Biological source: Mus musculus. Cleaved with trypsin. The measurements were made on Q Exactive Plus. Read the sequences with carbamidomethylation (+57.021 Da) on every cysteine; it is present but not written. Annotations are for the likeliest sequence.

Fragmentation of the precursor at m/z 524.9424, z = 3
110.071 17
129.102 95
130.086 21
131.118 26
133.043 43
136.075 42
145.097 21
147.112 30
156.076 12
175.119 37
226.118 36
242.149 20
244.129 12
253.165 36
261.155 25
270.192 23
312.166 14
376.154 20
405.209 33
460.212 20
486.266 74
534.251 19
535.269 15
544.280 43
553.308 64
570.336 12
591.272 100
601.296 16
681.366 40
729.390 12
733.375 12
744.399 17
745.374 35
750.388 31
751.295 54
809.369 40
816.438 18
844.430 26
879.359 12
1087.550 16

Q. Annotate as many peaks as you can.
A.
| m/z | ion |
|---|---|
| 147.112 | y1 +K |
| 261.155 | y2 +N |
| 486.266 | y4 +PQ |
| 601.296 | y5 +D |
| 729.390 | y6 +K |
| 270.192 | b2 +IR |
| 553.308 | b5 +PAD |
| 681.366 | b6 +Q |
| 844.430 | b7 +Y |
| 1087.550 | b9 +KD |
| 544.280 | b9(2+) |
| 129.102 | y1-H2O |
| 130.086 | y1-NH3 |
| 244.129 | y2-NH3 |
| 253.165 | b2-NH3 |
| 175.119 | b3-H2O(2+) |
| 535.269 | b9-H2O(2+) |
| 816.438 | a7 |
| 226.118 | internal PQ |
| 136.075 | imm. Y |

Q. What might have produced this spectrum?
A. IRPADQYKDPQNK
Confidence: 99%
Next best: none

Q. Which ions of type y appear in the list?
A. y1, y2, y4, y5 and y6.

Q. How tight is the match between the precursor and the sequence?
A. Compared with the calculated m/z (524.9425), the error amounts to -0.1 ppm.

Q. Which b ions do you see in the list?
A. b2, b5, b6, b7 and b9.

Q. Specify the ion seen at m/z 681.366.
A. The ion at m/z 681.366 is b6, corresponding to the first 6 residues (IRPADQ), charge 1+.